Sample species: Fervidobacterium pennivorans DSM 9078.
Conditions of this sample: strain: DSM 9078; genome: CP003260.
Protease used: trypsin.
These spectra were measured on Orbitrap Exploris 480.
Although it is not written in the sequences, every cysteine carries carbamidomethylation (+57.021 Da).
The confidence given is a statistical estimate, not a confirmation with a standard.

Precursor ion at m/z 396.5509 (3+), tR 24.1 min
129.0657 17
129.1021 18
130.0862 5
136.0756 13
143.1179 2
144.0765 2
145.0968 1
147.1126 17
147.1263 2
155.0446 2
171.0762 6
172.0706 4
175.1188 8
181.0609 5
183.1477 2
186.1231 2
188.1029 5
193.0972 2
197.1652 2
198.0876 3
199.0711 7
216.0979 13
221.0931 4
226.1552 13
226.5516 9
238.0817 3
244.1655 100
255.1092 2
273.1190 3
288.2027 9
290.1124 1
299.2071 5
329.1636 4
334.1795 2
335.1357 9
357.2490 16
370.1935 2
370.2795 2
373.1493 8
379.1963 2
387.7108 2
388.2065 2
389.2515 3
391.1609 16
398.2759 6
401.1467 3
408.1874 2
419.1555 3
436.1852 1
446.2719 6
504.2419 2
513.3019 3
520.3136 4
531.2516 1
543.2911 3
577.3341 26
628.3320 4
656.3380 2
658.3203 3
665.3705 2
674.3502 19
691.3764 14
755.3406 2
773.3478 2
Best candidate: KGLVDDNGTIR
Estimated probability: 90%
PTMs: none
Calculated mass: 1186.6306 Da
Intensity explained: 12%
Backbone bonds with an ion: 9 of 10
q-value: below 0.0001
Source protein: Uncharacterized protein (Ferpe_0079, H9U9P8)
Protein positions: 435-445
Species: Fervidobacterium pennivorans
Observed mass: 1186.631 Da
Order not shown by the fragments: K1-G2
Fragment assignments:
  175.1188 y1
  186.1231 b2
  288.2027 y2
  299.2071 b3
  370.2795 a4
  389.2515 y3
  398.2759 b4
  446.2719 y4
  513.3019 b5
  543.2911 y5-17
  628.3320 b6
  658.3203 y6-17
  773.3478 y7-17